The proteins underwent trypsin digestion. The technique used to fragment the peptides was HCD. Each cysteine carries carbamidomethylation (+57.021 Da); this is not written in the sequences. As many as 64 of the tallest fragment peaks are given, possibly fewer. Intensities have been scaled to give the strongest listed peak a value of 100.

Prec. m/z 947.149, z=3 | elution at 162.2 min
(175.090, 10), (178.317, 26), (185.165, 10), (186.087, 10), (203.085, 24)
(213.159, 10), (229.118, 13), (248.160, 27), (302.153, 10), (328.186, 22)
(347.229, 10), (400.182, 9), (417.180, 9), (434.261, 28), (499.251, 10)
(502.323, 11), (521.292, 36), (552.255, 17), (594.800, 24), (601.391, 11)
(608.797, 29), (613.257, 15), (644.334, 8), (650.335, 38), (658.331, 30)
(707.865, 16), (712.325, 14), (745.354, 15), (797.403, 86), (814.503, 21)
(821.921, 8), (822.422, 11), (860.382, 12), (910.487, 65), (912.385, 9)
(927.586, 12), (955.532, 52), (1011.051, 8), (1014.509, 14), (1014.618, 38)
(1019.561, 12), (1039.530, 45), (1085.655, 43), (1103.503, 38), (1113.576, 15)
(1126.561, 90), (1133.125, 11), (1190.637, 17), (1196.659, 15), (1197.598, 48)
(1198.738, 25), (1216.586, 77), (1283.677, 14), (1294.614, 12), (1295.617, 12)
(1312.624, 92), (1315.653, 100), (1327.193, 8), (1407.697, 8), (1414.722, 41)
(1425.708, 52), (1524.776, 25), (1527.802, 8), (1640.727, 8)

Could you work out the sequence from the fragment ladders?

The precursor, m/z 947.149 with charge state 3+, has neutral mass 2838.425 Da.

For the y series, read from the C-terminus and start from water plus a proton (19.018):
y2 248.160: +229.142 = a gap that may be K + T (this step gives no order)
y3 347.229: +99.069 = V
y4 434.261: +87.032 = S
y5 521.292: +87.031 = S
y6 650.335: +129.043 = E
y7 797.403: +147.068 = F
y8 910.487: +113.084 = L/I
y9 1039.530: +129.043 = E
y10 1126.561: +87.031 = S
y11 1197.598: +71.037 = A
y12 1312.624: +115.026 = D
y13 1425.708: +113.084 = L/I
y14 1524.776: +99.068 = V
Whole peptide (MH+) minus the last y ion: 1314.66 = a stretch that the mass alone does not identify

b series read N-terminus first; origin at a proton (1.007):
b2 203.085: +202.078 = a gap that may be A + M, or D + S, or T + T (this step gives no order)
b3 302.153: +99.068 = V
b4 417.180: +115.027 = D
b? 745.354: +328.174 = a stretch that the mass alone does not identify
b? 860.382: +115.028 = D
b? 1103.503: +243.121 = a gap that may be D + K, or R + S (this step gives no order)
b? 1216.586: +113.083 = L/I
b? 1315.653: +99.067 = V
b? 1414.722: +99.069 = V
b? 1527.802: +113.080 = L/I

Partial sequence: (202.078 Da)VD(328.174 Da)D(243.121 Da)LVVLDASELFESSV(229.142 Da). Mass does not tell L from I, so L stands for either.

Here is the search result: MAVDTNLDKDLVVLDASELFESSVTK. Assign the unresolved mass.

202.078 Da is MA, whose residues add up to 202.078.
328.174 Da is TNL, whose residues add up to 328.175.
243.121 Da is KD, whose residues add up to 243.122.
229.142 Da is TK, whose residues add up to 229.143.
Its calculated mass is 2838.421 Da, and the precursor gives 2838.425.

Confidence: fairly high, 95%
Annotated peaks: 175.090 [a2]; 185.165 [LV-CO internal]; 203.085 [b2]; 213.159 [LV internal]; 229.118 [LD internal]; 248.160 [y2]; 302.153 [b3]; 328.186 [DLV internal]; 347.229 [y3]; 417.180 [b4]; 434.261 [y4]; 521.292 [y5]; 552.255 [b10++]; 608.797 [b11++]; 650.335 [y6]; 658.331 [b12++]; 707.865 [b13++]; 745.354 [b7]; 797.403 [y7]; 821.921 [b15++]; 822.422 [b15++ 13C]; 860.382 [b8]; 910.487 [y8]; 1039.530 [y9]; 1103.503 [b10]; 1126.561 [y10]; 1197.598 [y11]; 1216.586 [b11]; 1294.614 [y12-H2O]; 1295.617 [y12-H2O 13C]; 1312.624 [y12]; 1315.653 [b12]; 1407.697 [y13-H2O]; 1414.722 [b13]; 1425.708 [y13]; 1524.776 [y14]; 1527.802 [b14]